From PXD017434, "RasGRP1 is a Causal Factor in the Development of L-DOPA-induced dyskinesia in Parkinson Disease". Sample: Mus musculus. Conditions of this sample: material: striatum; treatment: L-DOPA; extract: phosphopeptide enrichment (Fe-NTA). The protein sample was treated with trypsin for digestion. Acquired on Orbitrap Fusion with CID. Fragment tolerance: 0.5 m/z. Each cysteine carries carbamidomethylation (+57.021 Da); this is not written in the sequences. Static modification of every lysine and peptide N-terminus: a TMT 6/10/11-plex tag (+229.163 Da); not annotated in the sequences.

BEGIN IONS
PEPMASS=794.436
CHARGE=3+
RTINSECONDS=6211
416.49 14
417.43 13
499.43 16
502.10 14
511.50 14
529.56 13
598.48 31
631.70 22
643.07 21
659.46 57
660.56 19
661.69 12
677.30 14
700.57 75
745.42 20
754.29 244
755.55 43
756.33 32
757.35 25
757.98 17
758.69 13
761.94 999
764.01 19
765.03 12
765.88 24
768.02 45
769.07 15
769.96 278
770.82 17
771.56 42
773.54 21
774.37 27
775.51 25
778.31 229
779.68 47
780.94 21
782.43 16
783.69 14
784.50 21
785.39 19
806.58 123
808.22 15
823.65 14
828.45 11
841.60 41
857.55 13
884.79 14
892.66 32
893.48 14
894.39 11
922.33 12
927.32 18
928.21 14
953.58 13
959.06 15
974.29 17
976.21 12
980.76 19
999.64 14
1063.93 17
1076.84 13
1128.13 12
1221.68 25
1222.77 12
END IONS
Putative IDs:
* AES(+79.97)EELEVQKPQVK: near certain, 99%
Mods: phosphorylation on S3; Molecular formula: C93[13C]12H177N21[15N]3O35P; Theoretical neutral mass: 2380.2859 Da; Share of listed intensity explained: 35%; Backbone bonds with an ion: 2 of 13; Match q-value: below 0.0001; Protein match: SRC kinase signaling inhibitor 1 (Srcin1, Q9QWI6); Residues: 1108-1121; Protein's organism: Mus musculus; Measured neutral mass: 2380.286 Da
Fragment annotation:
643.07	y7++
700.57	y4
761.94	precursor-H3PO4+++